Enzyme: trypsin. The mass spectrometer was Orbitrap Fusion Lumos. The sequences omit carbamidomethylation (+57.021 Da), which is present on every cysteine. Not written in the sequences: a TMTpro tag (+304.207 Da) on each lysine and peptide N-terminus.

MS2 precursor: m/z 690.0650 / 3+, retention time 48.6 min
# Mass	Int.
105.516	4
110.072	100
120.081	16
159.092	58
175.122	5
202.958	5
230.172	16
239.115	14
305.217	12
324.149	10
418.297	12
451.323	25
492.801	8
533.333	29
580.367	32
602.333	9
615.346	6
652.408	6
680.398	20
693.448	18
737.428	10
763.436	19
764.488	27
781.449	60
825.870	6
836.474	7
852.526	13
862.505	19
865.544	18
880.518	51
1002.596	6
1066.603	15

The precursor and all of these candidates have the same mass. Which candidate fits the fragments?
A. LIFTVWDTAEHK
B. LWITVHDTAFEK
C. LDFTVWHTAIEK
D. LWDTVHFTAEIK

(C)
Number of matched b and y ions: 2 for A, 3 for B, 13 for C and 6 for D.

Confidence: 0.99
Interpreted peaks:
- 110.072: Imm-H
- 120.081: Imm-F
- 159.092: Imm-W
- 239.115: int HT
- 305.217: tag ion
- 324.149: int WH
- 418.297: b1
- 451.323: y1
- 492.801: y6-H2O²⁺
- 533.333: b2
- 580.367: y2
- 602.333: b7²⁺
- 652.408: a3
- 680.398: b3
- 693.448: y3
- 763.436: b4-H2O
- 764.488: y4
- 781.449: b4
- 852.526: a5
- 862.505: b5-H2O
- 865.544: y5
- 880.518: b5
- 1002.596: y6
- 1066.603: b6